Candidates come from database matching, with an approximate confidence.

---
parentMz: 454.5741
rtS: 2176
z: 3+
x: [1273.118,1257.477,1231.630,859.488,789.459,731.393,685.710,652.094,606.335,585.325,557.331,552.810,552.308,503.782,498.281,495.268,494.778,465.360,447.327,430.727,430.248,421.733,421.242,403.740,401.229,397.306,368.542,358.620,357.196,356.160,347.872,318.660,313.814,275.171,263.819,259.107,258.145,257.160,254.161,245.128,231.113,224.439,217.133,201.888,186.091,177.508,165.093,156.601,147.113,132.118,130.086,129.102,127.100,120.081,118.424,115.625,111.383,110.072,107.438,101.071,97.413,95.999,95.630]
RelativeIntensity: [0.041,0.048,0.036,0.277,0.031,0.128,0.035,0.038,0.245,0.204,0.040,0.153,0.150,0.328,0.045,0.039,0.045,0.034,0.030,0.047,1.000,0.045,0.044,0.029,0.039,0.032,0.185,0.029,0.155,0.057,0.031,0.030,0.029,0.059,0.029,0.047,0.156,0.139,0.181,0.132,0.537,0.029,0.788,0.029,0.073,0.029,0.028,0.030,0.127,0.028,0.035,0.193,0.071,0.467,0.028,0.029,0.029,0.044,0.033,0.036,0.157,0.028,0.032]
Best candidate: (pyro)-QFPFPRPPHQK [confident]
Molecular formula: C66H92N18O14 | Monoisotopic mass: 1360.7040 Da | Precursor mass error: -2.6 ppm | Intensity explained: 78% | Bonds covered: 6 of 10 | Measured neutral mass: 1360.700 Da
Assignments: 430.248: y7++, 217.133: int FP-CO, 231.113: a2, 120.081: imm. F, 503.782: y8++, 859.488: y7, 606.335: y5, 585.325: int PRPPH, 129.102: y1-H2O, 368.542: y9+++, 254.161: int PR, 258.145: y2-NH3, 552.810: y9++ isotope, 552.308: y9++, 257.160: y2-H2O, 245.128: int FP, 147.113: y1, 275.171: y2, 356.160: b3, 259.107: b2, 421.733: y7-NH3++, 498.281: int PFPR, 110.072: imm. H, 401.229: int FPR, 495.268: y8-NH3++, 101.071: imm. Q, 130.086: y1-NH3

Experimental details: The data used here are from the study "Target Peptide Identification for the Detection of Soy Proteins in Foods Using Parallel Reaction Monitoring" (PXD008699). Organism of origin: Glycine max. Sample conditions: material: seed (soy ingredient); extract: Tris-HCl urea DTT PVPP buffer, tryptic digest. Proteolysis: trypsin. Data were collected with HCD fragmentation on Q Exactive.